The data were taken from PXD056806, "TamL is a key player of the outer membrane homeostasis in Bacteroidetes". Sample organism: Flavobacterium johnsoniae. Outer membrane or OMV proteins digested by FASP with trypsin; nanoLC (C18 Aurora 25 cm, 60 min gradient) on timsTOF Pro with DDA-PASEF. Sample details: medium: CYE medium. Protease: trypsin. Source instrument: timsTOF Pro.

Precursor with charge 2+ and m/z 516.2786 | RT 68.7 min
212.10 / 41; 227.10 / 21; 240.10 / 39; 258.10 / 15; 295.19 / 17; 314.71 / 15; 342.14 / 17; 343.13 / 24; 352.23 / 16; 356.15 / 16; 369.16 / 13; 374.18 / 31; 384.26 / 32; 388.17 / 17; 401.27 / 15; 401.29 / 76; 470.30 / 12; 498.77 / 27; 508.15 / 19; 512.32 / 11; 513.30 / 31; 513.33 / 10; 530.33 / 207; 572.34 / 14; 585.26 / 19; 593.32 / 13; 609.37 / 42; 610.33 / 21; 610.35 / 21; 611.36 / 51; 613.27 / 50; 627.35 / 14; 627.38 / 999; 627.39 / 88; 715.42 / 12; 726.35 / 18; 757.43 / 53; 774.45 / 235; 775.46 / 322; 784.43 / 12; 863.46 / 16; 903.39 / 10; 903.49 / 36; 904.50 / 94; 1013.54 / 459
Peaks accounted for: 401.29 y3, 530.33 y4, 627.38 y5, 774.45 y6, 903.49 y7, 384.26 y3-17, 512.32 y4-18, 513.30 y4-17, 609.37 y5-18, 610.35 y5-17, 757.43 y6-17, 240.10 b2-18, 613.27 b5-18, 726.35 b6-18
First choice: QEFPEILR
How sure: 99%
Theoretical neutral mass: 1030.5447 Da
Mass error: -2.0 ppm
Intensity explained: 56%
Bonds covered: 5 of 7
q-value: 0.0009
Neutral mass: 1030.543 Da
Peptide ends: one end was not made by the enzyme
Residues whose order the peaks leave open: I6-R8